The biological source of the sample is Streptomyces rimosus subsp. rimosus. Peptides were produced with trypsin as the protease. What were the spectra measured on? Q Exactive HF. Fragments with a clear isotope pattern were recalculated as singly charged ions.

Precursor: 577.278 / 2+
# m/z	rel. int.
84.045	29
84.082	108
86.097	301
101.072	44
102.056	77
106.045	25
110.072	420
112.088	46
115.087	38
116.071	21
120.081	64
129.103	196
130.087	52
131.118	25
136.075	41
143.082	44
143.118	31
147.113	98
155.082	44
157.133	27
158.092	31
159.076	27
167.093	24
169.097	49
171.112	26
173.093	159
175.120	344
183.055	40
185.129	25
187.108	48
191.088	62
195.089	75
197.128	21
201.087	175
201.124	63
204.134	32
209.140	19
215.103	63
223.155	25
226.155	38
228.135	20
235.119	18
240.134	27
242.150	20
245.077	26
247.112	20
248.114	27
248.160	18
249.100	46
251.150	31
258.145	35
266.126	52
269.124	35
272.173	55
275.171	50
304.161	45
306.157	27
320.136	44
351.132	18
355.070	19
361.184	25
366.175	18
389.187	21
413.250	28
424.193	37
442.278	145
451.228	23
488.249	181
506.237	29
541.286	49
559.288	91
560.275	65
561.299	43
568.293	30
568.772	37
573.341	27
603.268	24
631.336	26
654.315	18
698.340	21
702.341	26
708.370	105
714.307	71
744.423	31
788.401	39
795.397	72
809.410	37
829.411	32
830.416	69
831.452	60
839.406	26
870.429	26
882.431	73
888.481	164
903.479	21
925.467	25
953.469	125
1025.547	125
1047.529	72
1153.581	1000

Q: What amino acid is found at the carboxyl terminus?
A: Residue: arginine (R).

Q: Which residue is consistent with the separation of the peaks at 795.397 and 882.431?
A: The spacing comes out at 87.034. That corresponds to serine (S), residue mass 87.032.

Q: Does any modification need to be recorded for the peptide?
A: The answer is no.

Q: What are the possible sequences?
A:
1. AEASSFTVADR, probability 0.99

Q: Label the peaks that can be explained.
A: 175.120 -> y1 +R, 361.184 -> y3 +AD, 561.299 -> y5 +TV, 708.370 -> y6 +F, 795.397 -> y7 +S, 882.431 -> y8 +S, 953.469 -> y9 +A, 201.087 -> b2 +AE, 158.092 -> y1-NH3, 173.093 -> a2, 568.772 -> p-NH3^2+, 84.045 -> imm. E-H2O, 102.056 -> imm. E, 112.088 -> imm. R-NH3, 120.081 -> imm. F

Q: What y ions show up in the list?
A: y1, y3, y5, y6, y7, y8 and y9.